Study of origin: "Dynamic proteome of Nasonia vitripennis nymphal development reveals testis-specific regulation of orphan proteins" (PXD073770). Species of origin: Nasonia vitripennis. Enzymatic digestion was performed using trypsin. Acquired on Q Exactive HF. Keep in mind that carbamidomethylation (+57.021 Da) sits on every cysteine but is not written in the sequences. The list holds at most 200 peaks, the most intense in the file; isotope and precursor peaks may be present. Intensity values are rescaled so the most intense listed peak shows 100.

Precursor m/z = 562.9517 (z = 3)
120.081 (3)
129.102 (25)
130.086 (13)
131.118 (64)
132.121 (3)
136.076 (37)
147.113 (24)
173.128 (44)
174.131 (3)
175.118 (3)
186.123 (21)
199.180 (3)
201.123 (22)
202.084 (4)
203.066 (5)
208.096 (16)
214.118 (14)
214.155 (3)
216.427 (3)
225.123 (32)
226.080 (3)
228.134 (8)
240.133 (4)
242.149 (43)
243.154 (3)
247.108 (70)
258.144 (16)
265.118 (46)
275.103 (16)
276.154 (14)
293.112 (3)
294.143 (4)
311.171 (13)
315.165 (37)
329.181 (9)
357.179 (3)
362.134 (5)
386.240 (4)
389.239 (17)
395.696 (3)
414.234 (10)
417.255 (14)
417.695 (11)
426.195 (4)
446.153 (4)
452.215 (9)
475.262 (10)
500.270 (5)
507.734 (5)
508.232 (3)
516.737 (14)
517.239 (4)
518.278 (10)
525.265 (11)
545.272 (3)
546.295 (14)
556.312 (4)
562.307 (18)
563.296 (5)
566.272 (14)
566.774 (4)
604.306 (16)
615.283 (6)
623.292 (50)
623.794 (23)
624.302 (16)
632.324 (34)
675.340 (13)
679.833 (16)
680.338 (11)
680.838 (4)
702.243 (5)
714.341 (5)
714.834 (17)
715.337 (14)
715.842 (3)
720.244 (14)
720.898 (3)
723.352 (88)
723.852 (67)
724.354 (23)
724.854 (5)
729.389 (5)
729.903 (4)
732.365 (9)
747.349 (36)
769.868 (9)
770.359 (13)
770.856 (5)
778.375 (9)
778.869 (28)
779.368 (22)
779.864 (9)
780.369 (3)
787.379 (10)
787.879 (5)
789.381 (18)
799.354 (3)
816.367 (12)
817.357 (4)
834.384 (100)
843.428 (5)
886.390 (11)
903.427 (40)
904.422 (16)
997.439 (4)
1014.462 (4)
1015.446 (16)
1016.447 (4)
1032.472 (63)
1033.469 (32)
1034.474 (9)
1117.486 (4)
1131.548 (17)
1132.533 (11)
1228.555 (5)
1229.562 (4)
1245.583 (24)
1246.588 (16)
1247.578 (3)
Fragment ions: 147.11 y1, 417.26 y3, 546.30 y4, 675.34 y5, 789.38 y6, 903.43 y7, 452.22 y7^2, 1032.47 y8, 516.74 y8^2, 1131.55 y9, 566.27 y9^2, 1245.58 y10, 623.29 y10^2, 679.83 y11^2, 723.35 y12^2, 787.38 y13^2, 242.15 b2, 329.18 b3, 556.31 b5, 129.10 y1-18, 130.09 y1-17, 886.39 y7-17, 1014.46 y8-18, 1015.45 y8-17, 507.73 y8-18^2, 1228.56 y10-17, 714.34 y12-18^2, 714.83 y12-17^2, 778.38 y13-18^2, 778.87 y13-17^2, 225.12 b2-17, 311.17 b3-18, 214.16 a2, 173.13 int. SI-28, 186.12 int. NV-28, 201.12 int. SI, 214.12 int. NV, 228.13 int. IN, 315.17 int. SIN, 414.23 int. SINV, 174.13 int. SI-28 iso1, 243.15 b2 iso1, 508.23 y8-18^2 iso1, 517.24 y8^2 iso1, 566.77 y9^2 iso1, 623.79 y10^2 iso1, 680.34 y11^2 iso1, 680.84 y11^2 iso2, 715.34 y12-17^2 iso1, 715.84 y12-17^2 iso2, 723.85 y12^2 iso1, 724.35 y12^2 iso2, 724.85 y12^2 iso3, 779.37 y13-17^2 iso1, 779.86 y13-17^2 iso2, 780.37 y13-17^2 iso3, 787.88 y13^2 iso1, 904.42 y7 iso1, 1016.45 y8-17 iso1, 1033.47 y8 iso1, 1034.47 y8 iso2, 1229.56 y10-17 iso1, 1246.59 y10 iso1
Likeliest peptide: LQSINVENNEENRK, firm, 99%
Mods: none; Monoisotopic mass: 1685.8333 Da; Mass error: -0.0 ppm; Share of listed intensity explained: 60%; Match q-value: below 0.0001; Source protein: Fructose-bisphosphate aldolase (100118253, A0A7M7Q3V4); Location: 45-58; Protein's organism: Nasonia vitripennis; Precursor neutral mass: 1685.833 Da; Order not fixed by the main ion series: N12-R13
Looks chimeric with: EYSDNELEK/2 at m/z 563.75, with 276.15 y2, 293.11 b2, 389.24 y3, 518.28 y4, 632.32 y5, 747.35 y6, 834.38 y7, 997.44 y8